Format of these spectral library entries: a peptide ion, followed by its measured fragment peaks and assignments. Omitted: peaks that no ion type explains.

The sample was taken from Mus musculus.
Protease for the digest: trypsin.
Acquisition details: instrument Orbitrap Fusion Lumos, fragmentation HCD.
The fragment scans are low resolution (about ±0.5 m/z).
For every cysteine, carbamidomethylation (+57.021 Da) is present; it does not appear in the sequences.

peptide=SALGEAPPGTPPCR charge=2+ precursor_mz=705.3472
157.16 85 y1-H2O
159.22 117 b2
175.19 68 y1
254.27 89 b3-H2O
272.32 139 b3
329.35 83 b4
430.34 71 a5
432.28 88 y3
440.30 156 b5-H2O
441.45 999 y8(2+)
458.20 93 b5
511.26 132 b6-H2O or y4-H2O
529.32 678 y4 or b6
626.38 62 b7
687.31 280 y6
688.43 92 y6+i
696.34 146 precursor-H2O(2+)
784.45 232 y7
Probability: 99%

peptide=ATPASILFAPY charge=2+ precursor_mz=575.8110
120.18 72 imm. F
261.20 57 y2-H2O
279.30 999 y2
341.28 61 b4
350.26 138 y3
428.33 84 b5
497.39 43 y4
Probability: 99%